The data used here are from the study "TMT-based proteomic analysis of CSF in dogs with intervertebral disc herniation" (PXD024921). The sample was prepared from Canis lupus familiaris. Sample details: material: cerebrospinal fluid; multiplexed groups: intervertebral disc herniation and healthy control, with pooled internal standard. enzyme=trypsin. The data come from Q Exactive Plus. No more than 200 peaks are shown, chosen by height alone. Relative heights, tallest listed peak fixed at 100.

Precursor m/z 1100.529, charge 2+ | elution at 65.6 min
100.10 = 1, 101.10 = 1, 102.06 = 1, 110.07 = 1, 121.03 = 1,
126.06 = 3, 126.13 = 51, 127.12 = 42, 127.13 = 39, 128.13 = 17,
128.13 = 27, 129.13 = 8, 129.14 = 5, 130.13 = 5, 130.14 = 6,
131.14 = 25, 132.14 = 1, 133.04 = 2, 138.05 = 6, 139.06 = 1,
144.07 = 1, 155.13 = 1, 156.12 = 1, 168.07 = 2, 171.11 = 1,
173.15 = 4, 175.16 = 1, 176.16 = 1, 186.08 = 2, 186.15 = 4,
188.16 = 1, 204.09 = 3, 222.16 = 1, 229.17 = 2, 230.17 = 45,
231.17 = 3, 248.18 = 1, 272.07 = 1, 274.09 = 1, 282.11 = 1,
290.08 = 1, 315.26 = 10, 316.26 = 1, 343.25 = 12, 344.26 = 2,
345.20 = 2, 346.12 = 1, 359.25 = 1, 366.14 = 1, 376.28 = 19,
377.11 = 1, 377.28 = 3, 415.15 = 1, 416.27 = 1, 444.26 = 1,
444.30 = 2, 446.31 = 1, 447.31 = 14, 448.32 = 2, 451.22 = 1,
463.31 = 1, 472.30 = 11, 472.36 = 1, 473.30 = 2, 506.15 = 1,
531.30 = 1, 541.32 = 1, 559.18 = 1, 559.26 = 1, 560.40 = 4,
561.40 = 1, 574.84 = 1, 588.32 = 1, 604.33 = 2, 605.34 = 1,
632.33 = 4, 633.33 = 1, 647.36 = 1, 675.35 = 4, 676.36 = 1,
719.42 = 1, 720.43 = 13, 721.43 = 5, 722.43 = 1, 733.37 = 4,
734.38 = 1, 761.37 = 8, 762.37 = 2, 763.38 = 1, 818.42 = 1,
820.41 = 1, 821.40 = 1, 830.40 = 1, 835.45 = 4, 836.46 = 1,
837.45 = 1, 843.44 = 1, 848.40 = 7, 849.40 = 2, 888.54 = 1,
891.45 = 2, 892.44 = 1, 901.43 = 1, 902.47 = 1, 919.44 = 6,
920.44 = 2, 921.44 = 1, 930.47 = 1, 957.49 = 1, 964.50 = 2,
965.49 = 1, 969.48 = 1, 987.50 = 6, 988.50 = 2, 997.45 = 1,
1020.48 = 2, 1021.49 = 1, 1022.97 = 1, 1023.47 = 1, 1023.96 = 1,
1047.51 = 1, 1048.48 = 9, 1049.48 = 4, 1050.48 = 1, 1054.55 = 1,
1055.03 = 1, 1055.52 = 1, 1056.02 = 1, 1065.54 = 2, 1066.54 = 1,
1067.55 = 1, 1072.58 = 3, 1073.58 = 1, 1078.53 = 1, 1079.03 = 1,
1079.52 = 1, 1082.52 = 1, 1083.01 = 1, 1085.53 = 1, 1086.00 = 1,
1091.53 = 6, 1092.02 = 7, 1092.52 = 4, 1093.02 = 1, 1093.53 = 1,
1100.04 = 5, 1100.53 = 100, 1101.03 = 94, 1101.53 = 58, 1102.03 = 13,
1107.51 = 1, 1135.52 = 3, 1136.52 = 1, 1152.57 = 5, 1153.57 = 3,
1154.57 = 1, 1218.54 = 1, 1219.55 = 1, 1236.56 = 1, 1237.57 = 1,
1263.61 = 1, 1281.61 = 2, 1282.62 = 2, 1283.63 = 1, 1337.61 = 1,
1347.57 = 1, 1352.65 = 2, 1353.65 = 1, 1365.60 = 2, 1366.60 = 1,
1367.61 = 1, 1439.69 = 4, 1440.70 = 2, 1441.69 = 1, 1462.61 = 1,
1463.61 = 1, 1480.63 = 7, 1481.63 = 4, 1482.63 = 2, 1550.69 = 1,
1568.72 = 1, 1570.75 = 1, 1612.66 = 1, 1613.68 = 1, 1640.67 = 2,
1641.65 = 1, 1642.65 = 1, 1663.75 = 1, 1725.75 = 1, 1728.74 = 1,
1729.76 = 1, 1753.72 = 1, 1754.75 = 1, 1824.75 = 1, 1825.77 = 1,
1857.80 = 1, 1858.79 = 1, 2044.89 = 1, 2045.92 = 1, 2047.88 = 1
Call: [+229.1629]-IEC[+57.0215]ESAESTEDC[+57.0215]IAK[+229.1629] [0.99]
Mods: a TMT 6/10/11-plex tag on the N-terminus, carbamidomethylation on C3, carbamidomethylation on C12 and a TMT 6/10/11-plex tag on K15; Calculated mass: 2199.0441 Da; Intensity explained: 88%; Neutral mass: 2199.043 Da; Order taken from the database: none
Ion assignments: 376.28 (y1 +K[+229.1629]), 447.31 (y2 +A), 560.40 (y3 +I), 720.43 (y4 +C[+57.0215]), 835.45 (y5 +D), 964.50 (y6 +E), 1065.54 (y7 +T), 1152.57 (y8 +S), 1281.61 (y9 +E), 1352.65 (y10 +A), 1439.69 (y11 +S), 1568.72 (y12 +E), 1857.80 (y14 +EC[+57.0215]), 343.25 (b1 +[+229.1629]-I), 472.30 (b2 +E), 632.33 (b3 +C[+57.0215]), 761.37 (b4 +E), 848.40 (b5 +S), 919.44 (b6 +A), 1048.48 (b7 +E), 1135.52 (b8 +S), 1236.56 (b9 +T), 1365.60 (b10 +E), 1480.63 (b11 +D), 1640.67 (b12 +C[+57.0215]), 359.25 (y1-NH3), 818.42 (y5-NH3), 1263.61 (y9-H2O), 901.43 (b6-H2O), 1218.54 (b9-H2O), 1462.61 (b11-H2O), 315.26 (a1), 444.30 (a2), 604.33 (a3), 733.37 (a4), 820.41 (a5), 1020.48 (a7), 1107.51 (a8), 1337.61 (a10), 1612.66 (a12), 1091.53 (prec-H2O++), 1100.53 (prec++), 272.07 (internal EC[+57.0215]-H2O), 290.08 (internal EC[+57.0215]), 346.12 (internal TED), 377.11 (internal C[+57.0215]ES), 506.15 (internal EC[+57.0215]ES), 102.06 (imm(E)), 133.04 (imm(C(cam))), 230.17 (intact tag), 126.13 (reporter), 127.12 (reporter), 127.13 (reporter), 128.13 (reporter), 128.13 (reporter), 129.13 (reporter), 129.14 (reporter), 130.13 (reporter), 130.14 (reporter), 131.14 (reporter), 132.14 (reporter M+1), 231.17 (intact tag M+1), 316.26 (a1 M+1), 344.26 (b1 M+1), 377.28 (y1 M+1), 448.32 (y2 M+1), 473.30 (b2 M+1), 561.40 (y3 M+1), 605.34 (a3 M+1), 633.33 (b3 M+1), 721.43 (y4 M+1), 722.43 (y4 M+2), 734.38 (a4 M+1), 762.37 (b4 M+1), 763.38 (b4 M+2), 836.46 (y5 M+1), 849.40 (b5 M+1), 920.44 (b6 M+1), 921.44 (b6 M+2), 965.49 (y6 M+1), 1021.49 (a7 M+1), 1049.48 (b7 M+1), 1050.48 (b7 M+2), 1066.54 (y7 M+1), 1067.55 (y7 M+2), 1092.02 (prec-H2O++ M+1), 1092.52 (prec-H2O++ M+2), 1093.02 (prec-H2O++ M+3), 1101.03 (prec++ M+1), 1101.53 (prec++ M+2), 1102.03 (prec++ M+3), 1153.57 (y8 M+1), 1154.57 (y8 M+2), 1219.55 (b9-H2O M+1), 1237.57 (b9 M+1), 1282.62 (y9 M+1), 1283.63 (y9 M+2), 1353.65 (y10 M+1), 1366.60 (b10 M+1), 1367.61 (b10 M+2), 1440.70 (y11 M+1), 1441.69 (y11 M+2), 1463.61 (b11-H2O M+1), 1481.63 (b11 M+1), 1482.63 (b11 M+2), 1613.68 (a12 M+1)